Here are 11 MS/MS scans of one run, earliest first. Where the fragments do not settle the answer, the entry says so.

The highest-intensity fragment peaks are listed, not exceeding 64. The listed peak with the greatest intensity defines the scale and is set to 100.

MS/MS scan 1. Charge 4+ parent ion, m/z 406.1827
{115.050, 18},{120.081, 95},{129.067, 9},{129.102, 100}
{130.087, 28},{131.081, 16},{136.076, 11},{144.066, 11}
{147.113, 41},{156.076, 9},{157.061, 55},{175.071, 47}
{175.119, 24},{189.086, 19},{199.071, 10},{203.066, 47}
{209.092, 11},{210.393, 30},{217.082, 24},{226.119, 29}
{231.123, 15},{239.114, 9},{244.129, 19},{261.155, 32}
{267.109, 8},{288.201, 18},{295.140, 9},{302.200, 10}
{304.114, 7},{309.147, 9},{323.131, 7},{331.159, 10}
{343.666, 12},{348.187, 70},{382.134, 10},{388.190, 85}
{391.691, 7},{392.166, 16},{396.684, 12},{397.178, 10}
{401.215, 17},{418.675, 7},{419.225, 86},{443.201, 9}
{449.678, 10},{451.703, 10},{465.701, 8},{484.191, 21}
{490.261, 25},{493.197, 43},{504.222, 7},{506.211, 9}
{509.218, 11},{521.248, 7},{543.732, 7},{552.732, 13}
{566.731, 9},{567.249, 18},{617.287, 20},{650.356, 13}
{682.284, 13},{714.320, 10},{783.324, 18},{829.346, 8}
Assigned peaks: 120.08 is immonium F; 129.10 is y1-18; 130.09 is y1-17; 131.08 is y2^2; 147.11 is y1; 175.07 is a2; 189.09 is internal DT-28; 199.07 is internal DT-18; 203.07 is b2; 217.08 is internal DT; 239.11 is internal HE-28; 244.13 is y2-17; 261.16 is y2; 267.11 is internal HE; 304.11 is b3; 331.16 is y3-17; 348.19 is y3; 382.13 is internal HED; 401.22 is y4-18; 419.23 is y4; 484.19 is b9-18^2; 490.26 is y5; 493.20 is b9^2; 566.73 is b10^2
Best candidate: SDTN[Deamidated]GKHEDFAASNK
Estimated confidence: 0.90
Intensity explained: 56%
Residues the ladder does not order: S1-D2, N4-D9

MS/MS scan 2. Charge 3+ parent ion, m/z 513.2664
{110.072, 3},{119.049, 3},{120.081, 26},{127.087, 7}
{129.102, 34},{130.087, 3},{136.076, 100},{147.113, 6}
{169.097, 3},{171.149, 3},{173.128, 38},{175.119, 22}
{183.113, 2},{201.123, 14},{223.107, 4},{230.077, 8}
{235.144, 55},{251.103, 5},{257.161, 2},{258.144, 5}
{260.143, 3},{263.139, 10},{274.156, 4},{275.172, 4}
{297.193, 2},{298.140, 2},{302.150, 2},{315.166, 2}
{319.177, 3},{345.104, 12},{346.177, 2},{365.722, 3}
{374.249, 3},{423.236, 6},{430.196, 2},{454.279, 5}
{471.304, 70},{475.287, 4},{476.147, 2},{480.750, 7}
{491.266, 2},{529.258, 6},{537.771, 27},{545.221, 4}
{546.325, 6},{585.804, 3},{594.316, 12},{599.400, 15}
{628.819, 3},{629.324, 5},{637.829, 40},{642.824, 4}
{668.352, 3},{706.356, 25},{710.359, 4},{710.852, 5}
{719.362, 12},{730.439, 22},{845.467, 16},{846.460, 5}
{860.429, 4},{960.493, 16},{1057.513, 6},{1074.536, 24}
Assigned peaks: 136.08 is immonium Y; 169.10 is internal PA; 173.13 is internal SL-28; 175.12 is y1; 183.11 is internal SL-18; 201.12 is internal SL; 223.11 is internal YS-28; 230.08 is internal ND; 235.14 is a2; 251.10 is internal YS; 260.14 is internal MK; 263.14 is b2; 297.19 is internal KPA; 315.17 is internal SLN; 345.10 is internal NDD; 365.72 is y6^2; 374.25 is y3; 423.24 is y7^2; 430.20 is internal SLND; 454.28 is y4-17; 471.30 is y4; 476.15 is internal NDDM; 480.75 is y8^2; 529.26 is y9-17^2; 537.77 is y9^2; 585.80 is y10-17^2; 594.32 is y10^2; 599.40 is y5; 628.82 is y11-18^2; 629.32 is y11-18^2 13C; 637.83 is y11^2; 710.36 is y12-18^2; 710.85 is y12-17^2; 719.36 is y12^2; 730.44 is y6; 845.47 is y7; 960.49 is y8; 1057.51 is y9-17; 1074.54 is y9
Best candidate: VYSLNDDMKPAKR as its M+1 isotope
Estimated confidence: 0.99
Intensity explained: 78%
Residues the ladder does not order: A11-K12

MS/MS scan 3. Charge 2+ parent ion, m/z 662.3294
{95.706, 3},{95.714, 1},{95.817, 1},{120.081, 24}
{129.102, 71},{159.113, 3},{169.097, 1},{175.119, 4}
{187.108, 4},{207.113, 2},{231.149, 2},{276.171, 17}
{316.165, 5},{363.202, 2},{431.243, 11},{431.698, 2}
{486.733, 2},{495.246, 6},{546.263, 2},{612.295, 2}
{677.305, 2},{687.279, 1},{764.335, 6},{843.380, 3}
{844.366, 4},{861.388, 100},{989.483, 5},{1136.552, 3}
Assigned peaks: 120.08 is immonium F; 159.11 is a2; 169.10 is b2-18; 175.12 is y1; 187.11 is b2; 276.17 is internal FK; 316.17 is b3-18; 363.20 is internal SFK; 486.73 is y8-17^2; 495.25 is y8^2; 546.26 is y4; 612.30 is y10^2; 677.31 is y5; 687.28 is internal PSMDQQ; 764.34 is y6; 843.38 is y7-18; 844.37 is y7-17; 861.39 is y7; 989.48 is y8; 1136.55 is y9
Best candidate: VSFKPSMDQQR as its M+1 isotope
Estimated confidence: 0.99
Intensity explained: 68%
Residues the ladder does not order: D8-Q10

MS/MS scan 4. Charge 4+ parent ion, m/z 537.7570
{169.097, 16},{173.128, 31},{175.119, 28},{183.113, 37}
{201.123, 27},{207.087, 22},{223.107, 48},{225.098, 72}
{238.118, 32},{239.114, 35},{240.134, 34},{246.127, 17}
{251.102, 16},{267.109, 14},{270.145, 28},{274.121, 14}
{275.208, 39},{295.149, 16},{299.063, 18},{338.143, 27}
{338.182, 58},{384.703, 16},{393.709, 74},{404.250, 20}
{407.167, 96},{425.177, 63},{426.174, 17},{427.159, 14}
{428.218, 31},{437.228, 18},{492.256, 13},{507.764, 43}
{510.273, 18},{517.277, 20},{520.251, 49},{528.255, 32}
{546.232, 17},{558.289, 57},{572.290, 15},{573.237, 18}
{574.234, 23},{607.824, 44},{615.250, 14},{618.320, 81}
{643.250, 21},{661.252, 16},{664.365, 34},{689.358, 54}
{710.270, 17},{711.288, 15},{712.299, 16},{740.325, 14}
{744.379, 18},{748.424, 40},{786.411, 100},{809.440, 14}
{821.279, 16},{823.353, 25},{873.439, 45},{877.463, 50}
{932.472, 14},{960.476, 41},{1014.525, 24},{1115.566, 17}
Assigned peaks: 207.09 is b2-18; 225.10 is b2; 275.21 is y2; 338.18 is internal VTH; 404.25 is y3; 425.18 is internal THEG; 427.16 is b4; 507.76 is y9^2; 546.23 is a5; 558.29 is y10^2; 574.23 is b5; 607.82 is y11^2; 643.25 is b6-18; 661.25 is b6; 664.37 is y12^2; 744.38 is y13^2; 748.42 is y7; 821.28 is b7; 823.35 is b15^2; 877.46 is y8; 1014.53 is y9; 1115.57 is y10
Best candidate: SHS[Formyl]SFSC[Carbamidomethyl]LVTHEGSTVEKK
Estimated confidence: 0.30
Runners-up: SHSS[Formyl]FSC[Carbamidomethyl]LVTHEGSTVEKK - 0.30; SHSSFS[Formyl]C[Carbamidomethyl]LVTHEGSTVEKK - 0.25
The fragments leave the site open.

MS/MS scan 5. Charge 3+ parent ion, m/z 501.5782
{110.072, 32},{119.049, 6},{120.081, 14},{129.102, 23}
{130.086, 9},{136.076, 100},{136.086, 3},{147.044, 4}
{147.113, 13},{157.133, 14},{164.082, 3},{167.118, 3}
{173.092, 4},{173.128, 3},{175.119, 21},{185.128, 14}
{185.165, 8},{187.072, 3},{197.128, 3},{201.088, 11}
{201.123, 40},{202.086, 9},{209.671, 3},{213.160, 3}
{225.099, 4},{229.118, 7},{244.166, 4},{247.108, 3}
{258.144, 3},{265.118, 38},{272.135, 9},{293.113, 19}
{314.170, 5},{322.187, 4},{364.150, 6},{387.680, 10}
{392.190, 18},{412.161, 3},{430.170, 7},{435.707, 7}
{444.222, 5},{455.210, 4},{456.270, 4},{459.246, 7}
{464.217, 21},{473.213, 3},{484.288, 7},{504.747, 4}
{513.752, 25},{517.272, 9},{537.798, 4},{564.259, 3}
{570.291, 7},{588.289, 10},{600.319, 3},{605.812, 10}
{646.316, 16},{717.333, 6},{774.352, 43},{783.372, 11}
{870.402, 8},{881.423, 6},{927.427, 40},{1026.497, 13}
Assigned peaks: 110.07 is immonium H; 136.08 is immonium Y; 157.13 is internal AL-28; 173.09 is internal EA-28; 175.12 is y1; 185.13 is internal AL; 185.17 is internal LV-28; 201.09 is internal EA; 213.16 is internal LV; 225.10 is internal SH; 265.12 is a2; 293.11 is b2; 314.17 is internal EAL; 364.15 is b3; 392.19 is y6^2; 435.71 is y7^2; 455.21 is y8-18^2; 464.22 is y8^2; 504.75 is y9-18^2; 513.75 is y9^2; 517.27 is y4; 570.29 is y10^2; 605.81 is y11^2; 646.32 is y5; 783.37 is y6; 870.40 is y7; 927.43 is y8; 1026.50 is y9
Best candidate: YEALVGSHES[Formyl]NIR
Estimated confidence: 0.85
Intensity explained: 62%
Residues the ladder does not order: Y1-E2, S10-I12

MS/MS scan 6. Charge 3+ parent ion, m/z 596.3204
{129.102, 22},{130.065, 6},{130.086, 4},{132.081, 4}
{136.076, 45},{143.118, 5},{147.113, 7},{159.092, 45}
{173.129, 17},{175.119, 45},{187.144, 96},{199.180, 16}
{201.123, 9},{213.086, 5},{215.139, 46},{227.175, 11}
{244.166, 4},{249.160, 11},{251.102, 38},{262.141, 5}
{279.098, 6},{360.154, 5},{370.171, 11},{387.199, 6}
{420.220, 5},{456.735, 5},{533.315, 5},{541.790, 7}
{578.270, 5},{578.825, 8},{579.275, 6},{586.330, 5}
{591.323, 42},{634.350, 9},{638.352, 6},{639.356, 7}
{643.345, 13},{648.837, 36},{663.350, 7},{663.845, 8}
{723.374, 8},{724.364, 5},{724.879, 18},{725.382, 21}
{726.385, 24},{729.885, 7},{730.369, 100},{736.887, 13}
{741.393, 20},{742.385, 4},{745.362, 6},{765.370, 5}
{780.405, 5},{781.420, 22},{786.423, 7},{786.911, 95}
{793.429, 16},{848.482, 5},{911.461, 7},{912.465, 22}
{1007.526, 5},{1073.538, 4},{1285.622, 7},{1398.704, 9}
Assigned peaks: 136.08 is immonium Y; 175.12 is y1; 187.14 is a2; 199.18 is internal LI-28; 215.14 is b2; 227.18 is internal LI; 251.10 is internal YD-28; 279.10 is internal YD; 541.79 is y10^2; 586.33 is y6; 591.32 is y11^2; 648.84 is y12^2; 729.89 is b13^2; 730.37 is y13^2; 786.91 is y14^2
Best candidate: TLIYDVNT[Formyl]RPSGIPGR
Estimated confidence: 0.65
Runners-up: TLIYDVNTRPS[Formyl]GIPGR - 0.20
The fragments leave the site open.

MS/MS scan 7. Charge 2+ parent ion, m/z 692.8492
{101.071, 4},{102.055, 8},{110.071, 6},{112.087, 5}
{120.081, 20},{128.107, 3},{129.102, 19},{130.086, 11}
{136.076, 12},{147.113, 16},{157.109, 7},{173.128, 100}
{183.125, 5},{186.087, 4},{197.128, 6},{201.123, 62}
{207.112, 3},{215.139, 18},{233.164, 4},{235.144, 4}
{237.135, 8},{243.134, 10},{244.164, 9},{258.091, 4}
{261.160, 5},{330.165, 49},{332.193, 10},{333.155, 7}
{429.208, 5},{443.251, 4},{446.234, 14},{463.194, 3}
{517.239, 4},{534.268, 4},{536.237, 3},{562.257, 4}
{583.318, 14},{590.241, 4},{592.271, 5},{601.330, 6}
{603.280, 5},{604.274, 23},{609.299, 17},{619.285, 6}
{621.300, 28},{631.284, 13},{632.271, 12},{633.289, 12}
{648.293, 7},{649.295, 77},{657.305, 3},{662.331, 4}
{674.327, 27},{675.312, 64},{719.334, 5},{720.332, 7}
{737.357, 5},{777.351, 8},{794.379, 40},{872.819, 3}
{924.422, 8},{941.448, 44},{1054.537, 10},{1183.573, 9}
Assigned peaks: 101.07 is immonium Q; 102.06 is immonium E; 120.08 is immonium F; 129.10 is y1-18; 130.09 is y1-17; 136.08 is immonium Y; 147.11 is y1; 173.13 is a2; 186.09 is internal GQ; 201.12 is b2; 215.14 is internal IE-28; 233.16 is internal IF-28; 243.13 is internal IE; 261.16 is internal IF; 330.17 is b3; 332.19 is y3; 333.16 is internal FGQ; 429.21 is y4-17; 443.25 is b4; 446.23 is y4; 463.19 is internal GQYN; 592.27 is y5-17; 609.30 is y5; 720.33 is y6-17; 737.36 is y6; 777.35 is y7-17; 794.38 is y7; 924.42 is y8-17; 941.45 is y8; 1054.54 is y9; 1183.57 is y10
Best candidate: SIEIFGQYNGQK as its M+1 isotope
Estimated confidence: 0.99
Intensity explained: 58%
Residues the ladder does not order: S1-I2, G10-Q11

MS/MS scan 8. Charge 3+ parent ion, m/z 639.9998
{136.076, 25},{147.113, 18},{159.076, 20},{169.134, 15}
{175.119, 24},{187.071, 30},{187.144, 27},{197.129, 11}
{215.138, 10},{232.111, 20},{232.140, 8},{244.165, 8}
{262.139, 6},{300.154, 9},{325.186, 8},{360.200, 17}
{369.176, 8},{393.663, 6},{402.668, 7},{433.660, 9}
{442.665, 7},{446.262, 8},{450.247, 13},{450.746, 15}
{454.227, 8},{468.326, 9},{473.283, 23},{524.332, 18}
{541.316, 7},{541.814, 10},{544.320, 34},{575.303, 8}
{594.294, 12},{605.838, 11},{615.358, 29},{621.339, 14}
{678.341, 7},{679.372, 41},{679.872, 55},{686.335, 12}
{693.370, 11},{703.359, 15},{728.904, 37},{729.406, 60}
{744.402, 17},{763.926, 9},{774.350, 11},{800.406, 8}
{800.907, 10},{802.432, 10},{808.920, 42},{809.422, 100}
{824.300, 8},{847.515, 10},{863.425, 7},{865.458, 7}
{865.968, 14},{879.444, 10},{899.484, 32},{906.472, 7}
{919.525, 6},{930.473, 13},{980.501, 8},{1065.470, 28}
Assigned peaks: 159.08 is a2; 175.12 is y1; 187.07 is b2; 300.15 is b3; 524.33 is y4-17; 541.32 is y9^2; 541.81 is y9^2 13C; 605.84 is y10^2; 679.37 is y11^2; 679.87 is y11^2 13C; 728.90 is y12^2; 729.41 is y12^2 13C; 800.41 is y13-17^2; 800.91 is y13-17^2 13C; 808.92 is y13^2; 809.42 is y13^2 13C; 865.46 is y14^2; 865.97 is y14^2 13C
Best candidate: DAIC[Carbamidomethyl]VFEQNQGLPLRR as its M+2 isotope
Estimated confidence: 0.90
Intensity explained: 45%
Residues the ladder does not order: D1-A2, Q8-R15

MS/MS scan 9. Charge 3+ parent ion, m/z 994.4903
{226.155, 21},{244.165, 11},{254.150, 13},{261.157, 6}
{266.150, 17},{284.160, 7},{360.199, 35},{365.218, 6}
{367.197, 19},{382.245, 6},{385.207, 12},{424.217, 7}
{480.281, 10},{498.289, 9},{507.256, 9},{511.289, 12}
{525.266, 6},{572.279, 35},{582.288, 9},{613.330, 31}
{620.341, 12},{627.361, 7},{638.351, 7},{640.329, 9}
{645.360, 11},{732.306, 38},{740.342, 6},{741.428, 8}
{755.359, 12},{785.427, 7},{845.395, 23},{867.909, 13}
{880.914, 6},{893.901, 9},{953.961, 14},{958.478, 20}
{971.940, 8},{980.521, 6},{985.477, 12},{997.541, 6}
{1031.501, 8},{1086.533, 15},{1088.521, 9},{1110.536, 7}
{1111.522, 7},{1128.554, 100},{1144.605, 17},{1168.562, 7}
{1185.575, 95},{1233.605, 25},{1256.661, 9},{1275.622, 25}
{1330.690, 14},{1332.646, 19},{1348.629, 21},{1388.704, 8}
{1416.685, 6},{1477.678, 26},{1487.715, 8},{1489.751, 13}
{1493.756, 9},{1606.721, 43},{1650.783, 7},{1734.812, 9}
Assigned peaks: 226.16 is y2-18; 244.17 is y2; 360.20 is b7-18^2; 613.33 is y6; 741.43 is y7; 980.52 is y9-17; 997.54 is y9; 1111.52 is b19-18^2; 1144.61 is y10; 1330.69 is y11; 1487.72 is b14; 1493.76 is y12; 1650.78 is b15
Best candidate: ASQSLLHSN[Deamidated]GNTYLYWFQQKPGQSPK as its M+1 isotope
Estimated confidence: 0.65
Runners-up: ASQSLLHSNGN[Deamidated]TYLYWFQQKPGQSPK as its M+1 isotope - 0.20; ASQ[Deamidated]SLLHSNGNTYLYWFQQKPGQSPK as its M+1 isotope - 0.05

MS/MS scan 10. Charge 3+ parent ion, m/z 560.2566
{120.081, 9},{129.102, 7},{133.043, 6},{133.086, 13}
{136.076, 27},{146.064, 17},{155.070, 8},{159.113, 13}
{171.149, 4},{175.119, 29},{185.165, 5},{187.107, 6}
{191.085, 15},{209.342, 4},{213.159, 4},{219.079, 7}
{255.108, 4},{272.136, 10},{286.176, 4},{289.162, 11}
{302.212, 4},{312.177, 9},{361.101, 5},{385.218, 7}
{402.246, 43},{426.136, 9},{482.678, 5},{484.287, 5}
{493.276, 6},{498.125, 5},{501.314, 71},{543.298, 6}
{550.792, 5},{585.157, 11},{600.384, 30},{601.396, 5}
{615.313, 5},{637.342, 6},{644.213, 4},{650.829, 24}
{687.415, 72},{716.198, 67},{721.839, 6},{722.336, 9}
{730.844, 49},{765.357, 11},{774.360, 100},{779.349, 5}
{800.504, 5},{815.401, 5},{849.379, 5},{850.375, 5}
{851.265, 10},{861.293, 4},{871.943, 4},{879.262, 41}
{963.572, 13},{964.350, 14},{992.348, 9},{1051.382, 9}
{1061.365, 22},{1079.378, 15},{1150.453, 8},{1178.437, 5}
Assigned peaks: 133.04 is immonium C(cam); 136.08 is immonium Y; 159.11 is internal SV-28; 175.12 is y1; 185.17 is internal VL-28; 187.11 is internal SV; 191.09 is a2; 213.16 is internal VL; 219.08 is b2; 272.14 is y2-17; 286.18 is internal SVV; 289.16 is y2; 361.10 is b3-18; 385.22 is y3-17; 402.25 is y3; 484.29 is y4-17; 498.13 is internal C[Carbamidomethyl]AE[Cation:Na]D; 501.31 is y4; 600.38 is y5; 615.31 is y10^2; 650.83 is y11^2; 687.42 is y6; 716.20 is b6; 721.84 is y12-18^2; 722.34 is y12-17^2; 730.84 is y12^2; 765.36 is y13-18^2; 774.36 is y13^2; 800.50 is y7; 851.27 is a7; 879.26 is b7; 964.35 is a8; 992.35 is b8; 1051.38 is a9; 1061.37 is b9-18; 1079.38 is b9; 1150.45 is a10; 1178.44 is b10
Best candidate: MSC[Carbamidomethyl]AEDYLSVVLNR and a sodium ion in place of a proton (+21.982 Da), position not fixed by the fragments
Estimated confidence: 0.90

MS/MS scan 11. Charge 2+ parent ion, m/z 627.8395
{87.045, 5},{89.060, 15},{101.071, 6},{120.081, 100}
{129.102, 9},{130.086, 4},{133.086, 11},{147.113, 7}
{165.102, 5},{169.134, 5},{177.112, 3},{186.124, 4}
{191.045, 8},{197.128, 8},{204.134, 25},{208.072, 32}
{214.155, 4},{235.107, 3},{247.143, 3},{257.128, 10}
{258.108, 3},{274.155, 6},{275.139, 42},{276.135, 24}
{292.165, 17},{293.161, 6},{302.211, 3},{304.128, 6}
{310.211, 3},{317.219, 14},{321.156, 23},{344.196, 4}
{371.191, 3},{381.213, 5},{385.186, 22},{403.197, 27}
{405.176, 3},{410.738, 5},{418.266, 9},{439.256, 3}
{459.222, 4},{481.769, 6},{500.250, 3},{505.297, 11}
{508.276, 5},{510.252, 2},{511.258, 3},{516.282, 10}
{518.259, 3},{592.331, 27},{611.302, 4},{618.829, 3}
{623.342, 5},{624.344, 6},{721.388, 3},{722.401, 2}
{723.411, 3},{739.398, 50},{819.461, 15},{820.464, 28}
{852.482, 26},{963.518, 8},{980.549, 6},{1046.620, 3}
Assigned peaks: 101.07 is immonium Q; 120.08 is immonium F; 129.10 is y1-18; 130.09 is y1-17; 147.11 is y1; 186.12 is y2-18; 204.13 is y2; 235.11 is internal FS; 247.14 is a2; 257.13 is b2-18; 275.14 is b2; 276.14 is internal FQ; 317.22 is y3; 385.19 is b3-18; 403.20 is b3; 418.27 is y4; 481.77 is y9-18^2; 505.30 is y5; 516.28 is b4; 592.33 is y6; 618.83 is parent-18^2; 721.39 is y7-18; 739.40 is y7; 852.48 is y8; 963.52 is y9-17; 980.55 is y9
Best candidate: [Formyl]-VFQLFSSTLGK
Estimated confidence: 0.75

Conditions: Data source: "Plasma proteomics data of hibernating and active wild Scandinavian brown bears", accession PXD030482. organism=Ursus arctos arctos. EDTA plasma denatured with deoxycholate, reduced, alkylated, 50K MWCO filtration, permeate trypsin digested, StageTip desalted; nanoLC (C18, 60 min gradient) Q Exactive HF, data-dependent top-20 HCD, positive mode. Sample conditions: material: blood plasma (EDTA); extract: 50K MWCO filter permeate. The proteins had been digested by trypsin. These are HCD spectra acquired on Q Exactive HF.